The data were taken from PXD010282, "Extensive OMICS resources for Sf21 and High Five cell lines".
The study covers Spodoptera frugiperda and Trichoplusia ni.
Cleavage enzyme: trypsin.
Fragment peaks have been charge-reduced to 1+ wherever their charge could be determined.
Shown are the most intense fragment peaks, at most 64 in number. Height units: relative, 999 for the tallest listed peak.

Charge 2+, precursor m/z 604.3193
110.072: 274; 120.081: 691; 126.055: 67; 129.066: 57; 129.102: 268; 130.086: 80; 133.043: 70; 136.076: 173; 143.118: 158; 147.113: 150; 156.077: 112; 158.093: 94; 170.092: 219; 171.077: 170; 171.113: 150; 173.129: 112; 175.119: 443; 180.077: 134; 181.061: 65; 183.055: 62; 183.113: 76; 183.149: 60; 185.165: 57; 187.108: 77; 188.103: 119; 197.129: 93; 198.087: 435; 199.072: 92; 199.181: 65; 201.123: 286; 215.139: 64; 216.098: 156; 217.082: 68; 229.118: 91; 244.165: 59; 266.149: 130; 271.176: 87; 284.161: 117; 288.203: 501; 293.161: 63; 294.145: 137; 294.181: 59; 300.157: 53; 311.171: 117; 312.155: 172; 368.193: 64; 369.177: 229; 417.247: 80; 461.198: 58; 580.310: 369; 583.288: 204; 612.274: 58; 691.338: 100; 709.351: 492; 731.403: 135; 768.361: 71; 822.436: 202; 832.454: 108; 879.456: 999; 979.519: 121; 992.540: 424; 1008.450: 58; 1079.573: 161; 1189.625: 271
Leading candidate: QSIGLEYELR
Reliability: near certain, 99%
Mods: none
Calculated mass: 1206.6245 Da
Bonds covered: 9 of 9
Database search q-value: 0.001
Neutral mass: 1206.624 Da
Order not shown by the fragments: none
Fragment assignments: 175.119 = y1+ +R, 288.203 = y2+ +L, 417.247 = y3+ +E, 580.310 = y4+ +Y, 709.351 = y5+ +E, 822.436 = y6+ +L, 879.456 = y7+ +G, 992.540 = y8+ +I, 1079.573 = y9+ +S, 216.098 = b2+ +QS, 158.093 = y1-NH3+, 271.176 = y2-NH3+, 691.338 = y5-H2O+, 198.087 = b2-H2O+, 199.072 = b2-NH3+, 311.171 = b3-H2O+, 312.155 = b3-NH3+, 368.193 = b4-H2O+, 369.177 = b4-NH3+, 188.103 = a2+, 143.118 = internal IG-CO, 171.113 = internal IG, 173.129 = internal SI-CO, 183.113 = internal SI-H2O, 201.123 = internal SI, 300.157 = internal GLE, 136.076 = imm(Y)